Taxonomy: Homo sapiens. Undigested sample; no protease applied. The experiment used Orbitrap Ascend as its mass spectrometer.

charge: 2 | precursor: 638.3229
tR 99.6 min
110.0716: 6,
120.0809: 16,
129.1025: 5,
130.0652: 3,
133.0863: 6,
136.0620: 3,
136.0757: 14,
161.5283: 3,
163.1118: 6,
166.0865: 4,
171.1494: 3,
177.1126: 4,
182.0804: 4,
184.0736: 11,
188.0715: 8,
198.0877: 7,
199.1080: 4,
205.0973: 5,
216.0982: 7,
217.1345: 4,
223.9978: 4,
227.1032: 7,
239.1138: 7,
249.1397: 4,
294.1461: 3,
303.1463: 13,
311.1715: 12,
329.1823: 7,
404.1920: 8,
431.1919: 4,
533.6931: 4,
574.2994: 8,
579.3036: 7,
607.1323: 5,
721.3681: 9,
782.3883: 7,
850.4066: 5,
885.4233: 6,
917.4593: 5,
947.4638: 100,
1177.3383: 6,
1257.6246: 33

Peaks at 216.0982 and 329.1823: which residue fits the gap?
The two peaks differ by 113.0841; this matches leucine or isoleucine (L/I), residue mass 113.0841.

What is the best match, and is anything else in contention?
QSLPEFGITHF (0.99)

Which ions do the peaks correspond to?
947.4638 y8+
120.0809 imm. F
303.1463 y2+
311.1715 b3-H2O+
721.3681 y6+
404.1920 y3+
574.2994 y5+
198.0877 b2-H2O+
227.1032 internal PE
329.1823 b3+
216.0982 b2+
239.1138 internal TH
110.0716 imm. H
850.4066 y7+
205.0973 internal FG
166.0865 y1+
431.1919 internal PEFG
199.1080 internal PE-CO

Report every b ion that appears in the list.
b2 and b3.

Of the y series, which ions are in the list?
y1, y2, y3, y5, y6, y7 and y8.

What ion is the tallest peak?
m/z 947.4638 is assigned as y8+, that is, the last 8 residues (PEFGITHF), charge 1+.